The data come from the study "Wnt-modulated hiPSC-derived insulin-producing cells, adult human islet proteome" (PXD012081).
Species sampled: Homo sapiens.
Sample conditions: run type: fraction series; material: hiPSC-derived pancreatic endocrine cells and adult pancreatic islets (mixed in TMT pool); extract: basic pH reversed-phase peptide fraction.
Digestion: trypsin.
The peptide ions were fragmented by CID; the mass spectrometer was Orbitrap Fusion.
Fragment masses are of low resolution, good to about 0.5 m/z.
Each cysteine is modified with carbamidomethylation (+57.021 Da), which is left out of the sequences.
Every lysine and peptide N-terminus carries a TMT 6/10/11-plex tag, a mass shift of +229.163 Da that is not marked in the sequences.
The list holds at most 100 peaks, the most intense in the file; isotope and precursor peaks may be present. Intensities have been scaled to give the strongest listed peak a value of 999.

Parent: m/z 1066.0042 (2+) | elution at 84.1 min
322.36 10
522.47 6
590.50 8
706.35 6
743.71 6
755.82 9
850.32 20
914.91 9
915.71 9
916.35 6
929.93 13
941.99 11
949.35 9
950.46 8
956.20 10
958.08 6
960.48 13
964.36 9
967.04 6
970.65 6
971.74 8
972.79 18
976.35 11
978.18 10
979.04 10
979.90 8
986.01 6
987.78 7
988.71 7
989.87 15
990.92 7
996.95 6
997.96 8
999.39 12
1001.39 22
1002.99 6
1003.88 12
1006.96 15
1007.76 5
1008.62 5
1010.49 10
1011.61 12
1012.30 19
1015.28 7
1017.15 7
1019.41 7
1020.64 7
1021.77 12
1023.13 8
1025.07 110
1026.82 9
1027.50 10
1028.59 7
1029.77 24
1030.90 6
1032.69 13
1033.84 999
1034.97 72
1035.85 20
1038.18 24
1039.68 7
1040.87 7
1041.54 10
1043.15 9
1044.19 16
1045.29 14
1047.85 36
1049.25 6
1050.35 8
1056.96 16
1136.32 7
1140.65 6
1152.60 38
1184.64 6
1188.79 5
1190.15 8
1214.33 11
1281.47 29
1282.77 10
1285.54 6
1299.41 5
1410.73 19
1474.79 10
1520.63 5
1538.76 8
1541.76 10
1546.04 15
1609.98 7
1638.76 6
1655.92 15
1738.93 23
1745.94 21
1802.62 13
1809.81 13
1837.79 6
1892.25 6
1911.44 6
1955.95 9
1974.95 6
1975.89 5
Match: VM[Oxidation]NMEESTNGSLAAEFR
Reliability: 50%
Next best: VMNM[Oxidation]EESTNGSLAAEFR (40%)
The doubt is over which residue is modified.
Measured neutral mass: 2129.994 Da
Matched peaks for the leading candidate: y11 (1152.60), a7 (1038.18)